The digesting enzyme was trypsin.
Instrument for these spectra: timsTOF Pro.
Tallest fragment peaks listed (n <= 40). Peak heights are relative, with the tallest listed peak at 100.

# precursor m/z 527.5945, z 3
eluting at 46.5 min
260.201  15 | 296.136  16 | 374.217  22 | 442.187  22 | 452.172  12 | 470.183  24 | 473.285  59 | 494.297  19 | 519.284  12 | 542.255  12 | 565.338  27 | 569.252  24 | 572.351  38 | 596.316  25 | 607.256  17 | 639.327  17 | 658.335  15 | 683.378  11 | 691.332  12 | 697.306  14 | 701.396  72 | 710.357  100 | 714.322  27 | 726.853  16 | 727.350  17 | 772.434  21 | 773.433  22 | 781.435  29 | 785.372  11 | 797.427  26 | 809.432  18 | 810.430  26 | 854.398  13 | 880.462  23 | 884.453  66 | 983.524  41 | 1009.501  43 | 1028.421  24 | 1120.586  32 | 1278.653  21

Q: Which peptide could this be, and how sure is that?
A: GAC(+71.04)ASHVSTMASFLK - 0.99

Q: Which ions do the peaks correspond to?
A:
260.201 → y2 +LK
494.297 → y4 +SF
565.338 → y5 +A
797.427 → y7 +TM
884.453 → y8 +S
983.524 → y9 +V
1120.586 → y10 +H
1278.653 → y12 +AS
726.853 → y13++ +C(+71.04)
697.306 → b7
296.136 → ASH internal
470.183 → C(+71.04)ASH internal
727.350 → y13++ 13C

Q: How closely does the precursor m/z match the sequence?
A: Computed m/z 527.5902, giving +8.2 ppm error.

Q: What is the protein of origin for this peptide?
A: Drebrin-like protein (DBNL, Q9UJU6), residues 95 to 109.

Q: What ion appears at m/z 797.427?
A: m/z 797.427 is labelled y7, which refers to the last 7 residues (TMASFLK), charge 1+.